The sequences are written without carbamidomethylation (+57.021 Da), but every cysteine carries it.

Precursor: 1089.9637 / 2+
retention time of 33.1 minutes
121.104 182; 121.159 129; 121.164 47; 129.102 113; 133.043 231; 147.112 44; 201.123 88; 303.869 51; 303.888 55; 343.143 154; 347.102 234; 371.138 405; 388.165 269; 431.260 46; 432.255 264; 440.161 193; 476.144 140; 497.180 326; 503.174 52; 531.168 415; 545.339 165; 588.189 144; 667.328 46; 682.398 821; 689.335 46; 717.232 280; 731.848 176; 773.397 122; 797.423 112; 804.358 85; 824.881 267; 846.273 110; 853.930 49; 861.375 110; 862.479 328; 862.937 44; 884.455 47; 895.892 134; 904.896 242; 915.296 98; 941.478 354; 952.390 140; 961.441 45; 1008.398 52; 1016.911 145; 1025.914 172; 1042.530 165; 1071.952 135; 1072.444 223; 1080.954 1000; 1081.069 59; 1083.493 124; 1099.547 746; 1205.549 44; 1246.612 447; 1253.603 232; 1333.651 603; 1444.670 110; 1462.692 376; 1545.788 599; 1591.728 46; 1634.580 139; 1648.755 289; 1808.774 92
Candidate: CN(-nh3)LCGEESFGTGSDHLREK (90%)
Chemical formula: C88H135N27O34S2 | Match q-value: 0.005 | From protein: Phosphoglucomutase-like protein 5 (PGM5, Q15124) | Protein positions: 376-394 | Protein's organism: Homo sapiens
Interpreted peaks: 129.102 = y1-H2O; 133.043 = a1; 147.112 = y1; 343.143 = a3; 347.102 = internal CGE; 371.138 = b3; 432.255 = y3; 476.144 = internal CGEE; 503.174 = a4; 531.168 = b4; 545.339 = y4; 588.189 = b5; 667.328 = y12²⁺; 682.398 = y5; 717.232 = b6; 731.848 = y13²⁺; 797.423 = y6; 824.881 = y15²⁺; 846.273 = b7; 884.455 = y7; 895.892 = y16-H2O²⁺; 904.896 = y16²⁺; 915.296 = b8-H2O; 941.478 = y8; 952.390 = b17²⁺; 961.441 = y17²⁺; 1008.398 = b18-NH3²⁺; 1016.911 = b18²⁺; 1042.530 = y9; 1080.954 = prec-H2O²⁺; 1099.547 = y10; 1246.612 = y11; 1333.651 = y12; 1444.670 = y13-H2O; 1462.692 = y13; 1591.728 = y14; 1634.580 = b15; 1648.755 = y15; 1808.774 = y16

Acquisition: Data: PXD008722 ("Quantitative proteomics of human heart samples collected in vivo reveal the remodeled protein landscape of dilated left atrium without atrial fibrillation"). The material is from Homo sapiens. Enzymatic digestion was performed using trypsin. Fragmentation by HCD; spectra measured on Q Exactive.